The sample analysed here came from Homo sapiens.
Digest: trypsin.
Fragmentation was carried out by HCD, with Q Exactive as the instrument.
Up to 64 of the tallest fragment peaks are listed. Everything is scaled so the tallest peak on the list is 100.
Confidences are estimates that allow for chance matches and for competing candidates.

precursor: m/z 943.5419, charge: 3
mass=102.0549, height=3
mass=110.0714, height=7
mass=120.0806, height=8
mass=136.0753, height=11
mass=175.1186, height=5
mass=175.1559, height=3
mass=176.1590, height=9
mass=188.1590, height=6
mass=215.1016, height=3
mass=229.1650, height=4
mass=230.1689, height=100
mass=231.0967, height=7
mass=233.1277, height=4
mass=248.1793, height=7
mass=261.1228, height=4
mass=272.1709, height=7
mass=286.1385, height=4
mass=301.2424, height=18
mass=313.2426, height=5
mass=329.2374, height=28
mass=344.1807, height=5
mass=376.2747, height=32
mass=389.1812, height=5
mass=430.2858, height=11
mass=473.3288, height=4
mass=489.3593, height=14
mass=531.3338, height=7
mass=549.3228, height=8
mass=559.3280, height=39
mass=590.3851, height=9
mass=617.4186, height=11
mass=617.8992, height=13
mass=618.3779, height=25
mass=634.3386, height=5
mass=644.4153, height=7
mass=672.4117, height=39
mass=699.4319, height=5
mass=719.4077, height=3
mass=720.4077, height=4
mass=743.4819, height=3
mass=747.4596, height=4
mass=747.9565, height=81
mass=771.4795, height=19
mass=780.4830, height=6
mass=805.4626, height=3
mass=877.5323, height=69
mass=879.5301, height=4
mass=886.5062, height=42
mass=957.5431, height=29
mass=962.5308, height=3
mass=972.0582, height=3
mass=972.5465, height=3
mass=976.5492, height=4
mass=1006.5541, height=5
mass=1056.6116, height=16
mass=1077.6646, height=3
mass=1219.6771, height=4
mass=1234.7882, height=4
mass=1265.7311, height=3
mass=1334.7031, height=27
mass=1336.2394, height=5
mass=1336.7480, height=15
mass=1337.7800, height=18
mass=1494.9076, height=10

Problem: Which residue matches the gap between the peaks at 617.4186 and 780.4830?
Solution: The gap comes to 163.0644. The residue that fits is tyrosine (Y), residue mass 163.0633.

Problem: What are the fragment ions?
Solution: [(376.2747, "y1 +K[+229.1629]"), (489.3593, "y2 +L"), (617.4186, "y3 +Q"), (780.4830, "y4 +Y"), (877.5323, "y5 +P"), (1234.7882, "y6 +K[+229.1629]"), (617.8992, "y6^2"), (699.4319, "y7^2 +Y"), (1494.9076, "y8 +P"), (747.9565, "y8^2"), (805.4626, "y9^2 +D"), (972.0582, "y12^2 +AVY"), (329.2374, "b1 +[+229.1629]-V"), (430.2858, "b2 +T"), (559.3280, "b3 +E"), (672.4117, "b4 +L"), (771.4795, "b5 +V"), (886.5062, "b6 +D"), (957.5431, "b7 +A"), (1056.6116, "b8 +V"), (1219.6771, "b9 +Y"), (1334.7031, "b10 +D"), (976.5492, "b13^2 +PYK[+229.1629]"), (301.2424, "a1"), (531.3338, "a3"), (644.4153, "a4"), (743.4819, "a5"), (215.1016, "internal-VD"), (231.0967, "internal-TE"), (233.1277, "internal-PY-CO"), (261.1228, "internal-PY"), (286.1385, "internal-VDA"), (344.1807, "internal-TEL"), (389.1812, "internal-PYQ"), (618.3779, "internal-PYK[+229.1629]"), (1006.5541, "internal-PYK[+229.1629]PYQ"), (102.0549, "imm(E)"), (136.0753, "imm(Y)"), (230.1689, "tag ion")]

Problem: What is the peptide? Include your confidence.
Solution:
1. [+229.1629]-VTELVDAVYDPYK[+229.1629]PYQLK[+229.1629] - 99%

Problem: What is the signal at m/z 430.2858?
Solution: That's b2 at m/z 430.2858, in other words the first 2 residues (VT), charge 1+.